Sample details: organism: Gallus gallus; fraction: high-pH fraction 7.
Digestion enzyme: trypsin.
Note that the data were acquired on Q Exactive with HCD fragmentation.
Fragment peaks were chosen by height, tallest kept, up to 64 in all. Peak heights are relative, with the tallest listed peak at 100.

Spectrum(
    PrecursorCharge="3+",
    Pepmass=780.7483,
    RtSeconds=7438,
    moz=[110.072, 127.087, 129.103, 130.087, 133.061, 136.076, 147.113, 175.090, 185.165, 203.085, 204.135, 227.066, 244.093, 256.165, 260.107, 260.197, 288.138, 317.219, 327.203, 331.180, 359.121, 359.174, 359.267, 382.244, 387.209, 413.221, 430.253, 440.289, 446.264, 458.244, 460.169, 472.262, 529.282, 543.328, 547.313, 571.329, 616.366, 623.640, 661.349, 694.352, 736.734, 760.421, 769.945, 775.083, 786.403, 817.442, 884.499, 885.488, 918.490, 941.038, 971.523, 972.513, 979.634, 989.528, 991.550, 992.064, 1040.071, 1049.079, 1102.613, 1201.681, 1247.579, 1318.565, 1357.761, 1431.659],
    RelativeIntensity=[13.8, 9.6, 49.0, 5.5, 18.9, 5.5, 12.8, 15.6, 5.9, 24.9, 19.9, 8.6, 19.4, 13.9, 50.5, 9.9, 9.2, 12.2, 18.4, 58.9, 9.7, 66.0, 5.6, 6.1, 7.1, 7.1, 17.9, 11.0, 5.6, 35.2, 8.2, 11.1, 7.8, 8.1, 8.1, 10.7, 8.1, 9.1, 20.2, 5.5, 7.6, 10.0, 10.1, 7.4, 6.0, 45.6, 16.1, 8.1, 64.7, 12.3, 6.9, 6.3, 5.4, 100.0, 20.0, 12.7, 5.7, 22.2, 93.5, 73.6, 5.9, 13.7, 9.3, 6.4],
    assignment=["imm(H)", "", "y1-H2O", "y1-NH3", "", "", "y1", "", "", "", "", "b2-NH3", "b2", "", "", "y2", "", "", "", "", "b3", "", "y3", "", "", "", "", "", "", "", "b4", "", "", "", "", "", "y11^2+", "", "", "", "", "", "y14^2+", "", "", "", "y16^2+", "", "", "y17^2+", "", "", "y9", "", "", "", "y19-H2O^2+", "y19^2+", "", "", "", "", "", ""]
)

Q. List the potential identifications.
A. DQDTLTQHGIHDGLTVHLVIK
Reliability: 99%
Next best: none
Further peaks fit a co-eluting peptide: AMGVVIATGVNTEIGK/2 at m/z 780.43, with b2 at 203.085 | y2 at 204.135 | b3 at 260.107 | y3 at 317.219 | b4 at 359.174 | y4 at 446.264 | b5 at 458.244 | y5 at 547.313 | b6 at 571.329 | y6 at 661.349 | y7 at 760.421 | y8 at 817.442 | y9 at 918.490 | y10 at 989.528 | y11 at 1102.613 | y12 at 1201.681